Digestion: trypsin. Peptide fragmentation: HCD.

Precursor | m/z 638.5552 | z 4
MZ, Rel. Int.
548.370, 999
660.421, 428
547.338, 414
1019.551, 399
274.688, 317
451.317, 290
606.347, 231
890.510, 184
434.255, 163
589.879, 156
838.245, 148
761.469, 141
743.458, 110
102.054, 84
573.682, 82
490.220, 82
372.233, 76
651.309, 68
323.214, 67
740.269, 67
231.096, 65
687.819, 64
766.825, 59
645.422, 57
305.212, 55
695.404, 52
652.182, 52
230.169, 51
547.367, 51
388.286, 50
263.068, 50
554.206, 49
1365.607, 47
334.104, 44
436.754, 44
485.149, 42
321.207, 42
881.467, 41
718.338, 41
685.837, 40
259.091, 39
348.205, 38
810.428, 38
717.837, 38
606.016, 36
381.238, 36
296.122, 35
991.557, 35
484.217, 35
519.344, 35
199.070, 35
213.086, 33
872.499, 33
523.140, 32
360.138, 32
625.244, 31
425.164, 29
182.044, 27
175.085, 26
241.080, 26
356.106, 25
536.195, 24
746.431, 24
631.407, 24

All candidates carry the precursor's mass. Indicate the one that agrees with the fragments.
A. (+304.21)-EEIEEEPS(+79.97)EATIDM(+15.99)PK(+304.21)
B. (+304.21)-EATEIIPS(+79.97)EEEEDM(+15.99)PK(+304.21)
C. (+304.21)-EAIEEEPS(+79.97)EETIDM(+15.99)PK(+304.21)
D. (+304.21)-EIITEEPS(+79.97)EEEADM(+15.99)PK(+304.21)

(+304.21)-EIITEEPS(+79.97)EEEADM(+15.99)PK(+304.21), labeled D. Matched b and y ions: 7 for A, 8 for B, 7 for C and 14 for D.

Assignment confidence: almost certain
Identified fragments: 451.317 is y1, 548.370 is y2, 274.688 is y2(2+), 695.404 is y3, 348.205 is y3(2+), 810.428 is y4, 881.467 is y5, 766.825 is y10(2+), 434.255 is b1, 547.338 is b2, 660.421 is b3, 761.469 is b4, 890.510 is b5, 1019.551 is b6, 631.407 is y3-CH4SO, 746.431 is y4-CH4SO, 717.837 is y10-H3PO4(2+), 743.458 is b4-H2O, 872.499 is b5-H2O, 519.344 is a2, 991.557 is a6, 213.086 is internal TE-H2O, 231.096 is internal TE, 241.080 is internal EE-H2O, 259.091 is internal EE, 263.068 is internal DM(+15.99), 334.104 is internal ADM(+15.99), 360.138 is internal TEE, 523.140 is internal EEPS(+79.97), 652.182 is internal PS(+79.97)EEE, 102.054 is imm E, 305.212 is cleaved tag, 718.338 is y10-H3PO4(2+)+i